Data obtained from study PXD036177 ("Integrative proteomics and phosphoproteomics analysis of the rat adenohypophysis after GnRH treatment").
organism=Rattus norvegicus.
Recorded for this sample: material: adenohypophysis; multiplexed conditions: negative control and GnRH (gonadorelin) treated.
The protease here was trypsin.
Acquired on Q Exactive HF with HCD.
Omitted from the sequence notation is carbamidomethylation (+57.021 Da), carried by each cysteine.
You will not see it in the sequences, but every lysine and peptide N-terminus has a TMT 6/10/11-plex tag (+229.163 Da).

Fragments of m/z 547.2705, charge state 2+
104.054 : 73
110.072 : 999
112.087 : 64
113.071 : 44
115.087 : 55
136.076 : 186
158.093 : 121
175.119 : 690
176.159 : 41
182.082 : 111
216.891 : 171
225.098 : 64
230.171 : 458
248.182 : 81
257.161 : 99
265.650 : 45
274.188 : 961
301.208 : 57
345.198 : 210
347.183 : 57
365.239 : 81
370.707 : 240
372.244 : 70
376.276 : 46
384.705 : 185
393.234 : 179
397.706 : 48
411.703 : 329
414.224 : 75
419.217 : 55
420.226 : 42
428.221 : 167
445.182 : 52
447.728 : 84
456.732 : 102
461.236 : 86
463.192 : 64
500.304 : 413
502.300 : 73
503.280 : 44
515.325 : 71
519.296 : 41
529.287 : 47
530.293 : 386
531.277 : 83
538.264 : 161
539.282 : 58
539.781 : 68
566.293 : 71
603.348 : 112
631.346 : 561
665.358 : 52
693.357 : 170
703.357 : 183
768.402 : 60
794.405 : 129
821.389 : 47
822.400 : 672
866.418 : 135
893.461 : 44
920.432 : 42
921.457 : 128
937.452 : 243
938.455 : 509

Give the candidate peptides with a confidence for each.
AAQMHSGY, 98%

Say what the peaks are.
imm. M at 104.054 | imm. H at 110.072 | imm. Y at 136.076 | y1 at 182.082 | tag ion at 230.171 | b1 at 301.208 | b2 at 372.244 | b5^2 at 384.705 | b6-H2O^2 at 419.217 | b6^2 at 428.221 | y4-H2O at 445.182 | b7-H2O^2 at 447.728 | b7^2 at 456.732 | y4 at 463.192 | b3 at 500.304 | precursor-H2O^2 at 538.264 | a4 at 603.348 | b4 at 631.346 | b5 at 768.402

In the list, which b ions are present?
b1, b2, b3, b4, b5, b6 and b7.

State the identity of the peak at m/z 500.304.
The ion b3 gives the peak at m/z 500.304; it corresponds to the first 3 residues (AAQ), charge 1+.

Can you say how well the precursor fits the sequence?
The deviation from the calculated m/z of 547.2685 is +3.6 ppm.

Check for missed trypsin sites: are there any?
There are none.